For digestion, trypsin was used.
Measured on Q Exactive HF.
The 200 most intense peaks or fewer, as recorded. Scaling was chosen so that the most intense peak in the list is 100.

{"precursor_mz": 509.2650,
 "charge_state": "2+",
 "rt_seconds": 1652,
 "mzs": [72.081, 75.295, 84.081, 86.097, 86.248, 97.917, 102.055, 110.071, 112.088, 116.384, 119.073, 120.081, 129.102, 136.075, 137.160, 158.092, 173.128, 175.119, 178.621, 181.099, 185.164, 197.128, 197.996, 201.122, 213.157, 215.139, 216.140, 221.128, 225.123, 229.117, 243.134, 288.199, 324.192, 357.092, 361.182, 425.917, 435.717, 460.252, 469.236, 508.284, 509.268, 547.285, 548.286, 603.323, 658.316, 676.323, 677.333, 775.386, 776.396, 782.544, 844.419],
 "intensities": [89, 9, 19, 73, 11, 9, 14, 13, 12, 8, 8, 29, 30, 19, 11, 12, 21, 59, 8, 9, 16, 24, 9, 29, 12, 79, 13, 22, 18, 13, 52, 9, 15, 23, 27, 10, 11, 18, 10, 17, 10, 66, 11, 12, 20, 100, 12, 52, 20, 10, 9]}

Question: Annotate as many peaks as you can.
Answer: y1+ = 175.119 | y3+ = 361.182 | y4+ = 460.252 | y5+ = 547.285 | y6+ = 676.323 | y7+ = 775.386 | b2+ = 243.134 | y1-NH3+ = 158.092 | y6-H2O+ = 658.316 | b2-H2O+ = 225.123 | b3-H2O+ = 324.192 | a1+ = 102.055 | a2+ = 215.139 | int LV-CO = 185.164 | int VE-CO = 201.122 | int LV = 213.157 | int VE = 229.117 | imm(V) = 72.081 | imm(L/I) = 86.097 | imm(R-NH3) = 112.088 | a2+ isotope = 216.140 | y5+ isotope = 548.286 | y7+ isotope = 776.396

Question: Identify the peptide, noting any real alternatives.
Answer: ELVESVADR - 99%

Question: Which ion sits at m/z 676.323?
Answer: m/z 676.323 represents y6+, namely the last 6 residues (ESVADR), charge 1+.

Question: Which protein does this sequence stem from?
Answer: Tubulin alpha chain (ASPBRDRAFT_57527, A0A1L9UBJ2), residues 115 to 123.